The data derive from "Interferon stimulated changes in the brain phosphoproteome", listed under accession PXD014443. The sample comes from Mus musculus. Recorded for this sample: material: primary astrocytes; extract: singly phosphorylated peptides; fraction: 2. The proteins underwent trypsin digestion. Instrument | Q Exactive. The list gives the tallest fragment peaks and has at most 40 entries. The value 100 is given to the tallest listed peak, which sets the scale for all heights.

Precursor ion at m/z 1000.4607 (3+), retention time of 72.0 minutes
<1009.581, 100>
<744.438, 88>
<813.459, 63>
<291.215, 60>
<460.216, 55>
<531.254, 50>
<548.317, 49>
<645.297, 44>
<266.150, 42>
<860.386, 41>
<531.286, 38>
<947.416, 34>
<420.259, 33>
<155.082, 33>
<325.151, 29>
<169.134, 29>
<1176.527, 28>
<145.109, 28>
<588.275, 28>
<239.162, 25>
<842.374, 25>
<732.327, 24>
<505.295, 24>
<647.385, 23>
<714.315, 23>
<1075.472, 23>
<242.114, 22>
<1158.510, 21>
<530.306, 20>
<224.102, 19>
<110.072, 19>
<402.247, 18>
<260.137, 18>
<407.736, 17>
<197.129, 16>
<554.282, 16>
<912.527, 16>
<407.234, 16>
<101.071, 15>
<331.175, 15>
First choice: [iTRAQ4plex]-DAEAGGSQSQTPGSTASSEPVS[Phospho]PVQEK[iTRAQ4plex]
Match confidence: near certain, 99%
PTMs: an iTRAQ 4-plex tag on the N-terminus, phosphorylation on S22 and an iTRAQ 4-plex tag on K27; Chemical formula: C114[13C]6H196N33[15N]2O52P; Theoretical neutral mass: 2998.3648 Da; Observed mass: 2998.360 Da; Order not fixed by the main ion series: P12-E19, P20-S22
Assignments: 291.215 y1, 420.259 y2, 548.317 y3, 647.385 y4, 744.438 y5, 554.282 y8++, 260.137 b1, 331.175 b2, 460.216 b3, 531.254 b4, 588.275 b5, 645.297 b6, 732.327 b7, 860.386 b8, 947.416 b9, 1075.472 b10, 1176.527 b11, 402.247 y2-H2O, 530.306 y3-H2O, 531.286 y3-NH3, 266.150 y3-NH3++, 813.459 y6-H3PO4, 407.234 y6-H3PO4++, 912.527 y7-H3PO4, 1009.581 y8-H3PO4, 505.295 y8-H3PO4++, 714.315 b7-H2O, 842.374 b8-H2O, 1158.510 b11-H2O, 155.082 int(PG), 169.134 int(PV-CO), 197.129 int(PV), 224.102 int(PGS-H2O), 242.114 int(PGS), 101.071 immonium Q, 145.109 whole tag